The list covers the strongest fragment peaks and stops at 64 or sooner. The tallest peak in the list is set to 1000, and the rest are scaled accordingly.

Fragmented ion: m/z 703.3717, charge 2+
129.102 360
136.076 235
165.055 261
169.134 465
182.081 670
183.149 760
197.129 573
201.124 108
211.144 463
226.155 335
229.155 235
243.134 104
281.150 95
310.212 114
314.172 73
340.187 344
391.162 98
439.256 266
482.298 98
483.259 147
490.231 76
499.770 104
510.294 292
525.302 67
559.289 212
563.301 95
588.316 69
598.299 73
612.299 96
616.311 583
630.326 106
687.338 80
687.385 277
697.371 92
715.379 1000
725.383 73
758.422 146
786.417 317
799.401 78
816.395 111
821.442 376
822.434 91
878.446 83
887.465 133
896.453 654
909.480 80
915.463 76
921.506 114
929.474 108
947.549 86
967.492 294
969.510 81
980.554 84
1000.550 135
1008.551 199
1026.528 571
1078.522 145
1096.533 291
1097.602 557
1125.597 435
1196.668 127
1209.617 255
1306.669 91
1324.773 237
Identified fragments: y1 +Y 182.081 | y2 +V 281.150 | y7 799.401 | y8 +P 896.453 | y9 +A 967.492 | y10 +E 1096.533 | y11 +I 1209.617 | y12 +P 1306.669 | b2 +VP 197.129 | b3 +I 310.212 | b4 +E 439.256 | b5 +A 510.294 | b9 921.506 | b11 +FG 1125.597 | b11++ 563.301 | y8-H2O 878.446 | y10-H2O 1078.522 | a2 169.134 | a5 482.298 | a11 1097.602 | int. IEA 314.172 | int. PIE 340.187 | int. GEFG 391.162 | int. PKGEF 559.289 | int. PKGEFG 616.311 | immonium Y 136.076
Hits:
1) VPIEAPKGEFGVY (99%)
PTMs: none; Precursor error: -0.0 ppm; Share of listed intensity explained: 48%; Cleavages seen: 9 of 12; Measured neutral mass: 1404.729 Da; Stretches of unproven order: K7-E9, F10-G11

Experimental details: Species sampled: Caenorhabditis elegans. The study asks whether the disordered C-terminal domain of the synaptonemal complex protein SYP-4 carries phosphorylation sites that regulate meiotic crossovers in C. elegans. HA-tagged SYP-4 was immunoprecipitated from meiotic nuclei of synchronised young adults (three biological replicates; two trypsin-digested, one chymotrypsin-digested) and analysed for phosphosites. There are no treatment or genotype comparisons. Recorded for this sample: strain: syp-4::ha(ie29); gfp::cosa-1(meIs8); genotype: HA-tagged SYP-4, GFP-tagged COSA-1; material: meiotic nuclei from germline; time: young adult (48 hours after L1); medium: peptone-enriched nematode growth medium with E. coli OP50; treatment: bait: anti-HA antibody (SYP-4::HA); extract: anti-HA immunoprecipitation, in-gel digestion. Cleavage enzyme: chymotrypsin.